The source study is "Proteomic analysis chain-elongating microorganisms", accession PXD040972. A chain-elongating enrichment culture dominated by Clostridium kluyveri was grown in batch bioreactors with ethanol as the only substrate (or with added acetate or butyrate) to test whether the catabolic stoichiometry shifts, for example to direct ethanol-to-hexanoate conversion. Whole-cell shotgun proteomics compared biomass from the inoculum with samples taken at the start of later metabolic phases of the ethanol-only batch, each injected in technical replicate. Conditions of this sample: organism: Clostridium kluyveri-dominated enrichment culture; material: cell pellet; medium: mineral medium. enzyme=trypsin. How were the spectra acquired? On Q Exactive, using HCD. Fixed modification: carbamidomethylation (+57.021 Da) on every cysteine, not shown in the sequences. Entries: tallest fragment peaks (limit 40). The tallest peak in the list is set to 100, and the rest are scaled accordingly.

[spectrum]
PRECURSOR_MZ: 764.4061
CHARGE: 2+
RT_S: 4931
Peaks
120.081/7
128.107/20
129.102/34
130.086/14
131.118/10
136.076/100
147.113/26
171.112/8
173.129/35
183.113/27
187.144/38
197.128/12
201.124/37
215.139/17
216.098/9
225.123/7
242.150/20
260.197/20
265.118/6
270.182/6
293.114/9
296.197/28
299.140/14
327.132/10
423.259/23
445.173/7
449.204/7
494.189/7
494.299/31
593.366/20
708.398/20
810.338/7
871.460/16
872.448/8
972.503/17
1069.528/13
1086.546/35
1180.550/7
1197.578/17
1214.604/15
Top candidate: VTIQNTYDVAYLK
ID confidence: 99%
Modified residues: none; Calculated mass: 1526.7981 Da; Explained intensity: 85%; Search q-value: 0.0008; Measured neutral mass: 1526.798 Da
Explained peaks: y1 147.113; y2 260.197; y3 423.259; y4 494.299; y5 593.366; y6 708.398; y7 871.460; y8 972.503; y9 1086.546; y10 1214.604; b2 201.124; y1-H2O 129.102; y1-NH3 130.086; y9-NH3 1069.528; y10-NH3 1197.578; b2-H2O 183.113; b3-H2O 296.197; a2 173.129; int(VA) 171.112; int(TI-CO) 187.144; int(TI-H2O) 197.128; int(TI) 215.139; int(NT) 216.098; int(IQ) 242.150; int(TY) 265.118; int(YDVA) 449.204; int(NTYD) 494.189; Imm-Y 136.076